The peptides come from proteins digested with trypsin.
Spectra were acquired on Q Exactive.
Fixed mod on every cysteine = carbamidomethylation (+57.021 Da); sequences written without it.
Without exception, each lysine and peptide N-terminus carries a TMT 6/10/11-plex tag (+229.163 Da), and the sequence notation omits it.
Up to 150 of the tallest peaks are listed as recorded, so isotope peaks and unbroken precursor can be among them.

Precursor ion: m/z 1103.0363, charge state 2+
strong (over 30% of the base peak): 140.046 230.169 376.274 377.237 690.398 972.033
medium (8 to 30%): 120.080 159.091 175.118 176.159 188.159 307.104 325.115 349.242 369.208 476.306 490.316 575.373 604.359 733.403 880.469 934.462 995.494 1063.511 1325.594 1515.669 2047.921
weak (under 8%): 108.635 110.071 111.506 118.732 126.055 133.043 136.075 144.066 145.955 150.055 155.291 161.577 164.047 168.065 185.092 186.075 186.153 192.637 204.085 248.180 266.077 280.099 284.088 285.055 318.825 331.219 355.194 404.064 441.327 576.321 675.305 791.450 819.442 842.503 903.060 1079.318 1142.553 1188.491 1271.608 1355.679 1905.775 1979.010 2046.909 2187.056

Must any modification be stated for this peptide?
No modification to report.

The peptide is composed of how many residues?
It has 14 residues.

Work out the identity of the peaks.
120.080 imm F
230.169 cleaved tag
349.242 a1
376.274 y1
377.237 b1
476.306 b2
490.316 y2
575.373 b3
604.359 y3
690.398 b4
733.403 y4
791.450 a5
819.442 b5
880.469 y5
934.462 b6
995.494 y6
1063.511 b7
1142.553 y7
1271.608 y8
1325.594 b9
1515.669 y10

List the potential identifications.
FVVDEDEFDFENNK
ID confidence: almost certain
Competing matches: none

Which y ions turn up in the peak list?
y1, y2, y3, y4, y5, y6, y7, y8 and y10.

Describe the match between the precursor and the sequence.
A theoretical m/z of 1103.0412 puts the error at -4.5 ppm.

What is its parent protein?
Vang-like protein (NEMVEDRAFT_v1g113928, A7SD40), residues 433 to 446 (other genes whose proteins hold it: 1).